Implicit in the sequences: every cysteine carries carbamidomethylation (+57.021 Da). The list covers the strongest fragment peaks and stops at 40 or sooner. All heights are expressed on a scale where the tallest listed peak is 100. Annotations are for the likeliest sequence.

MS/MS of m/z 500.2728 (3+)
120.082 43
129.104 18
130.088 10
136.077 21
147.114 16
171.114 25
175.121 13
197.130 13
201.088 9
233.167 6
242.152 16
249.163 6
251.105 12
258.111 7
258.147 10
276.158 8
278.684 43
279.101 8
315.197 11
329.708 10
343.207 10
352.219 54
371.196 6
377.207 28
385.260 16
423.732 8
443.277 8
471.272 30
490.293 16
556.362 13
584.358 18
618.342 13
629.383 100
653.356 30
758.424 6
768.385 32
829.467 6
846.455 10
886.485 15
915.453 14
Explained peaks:
147.114  y1
276.158  y2
377.207  y3
490.293  y4
653.356  y5
768.385  y6
915.453  y7
471.272  b4
584.358  b5
846.455  b7
423.732  b7^2
129.104  y1-H2O
130.088  y1-NH3
258.147  y2-H2O
443.277  a4
556.362  a5
120.082  imm. F
136.077  imm. Y
Proposed sequence: KRGELFDYLTEK, firm, 99%
Elemental formula: C68H107N17O21
Theoretical neutral mass: 1497.7827 Da
Mass error: +9.2 ppm
Share of listed intensity explained: 45%
Bonds covered: 8 of 11
Protein's organism: Homo sapiens
Order taken from the database: K1-E4

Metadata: The origin of the sample is Homo sapiens. The data were collected using HCD fragmentation.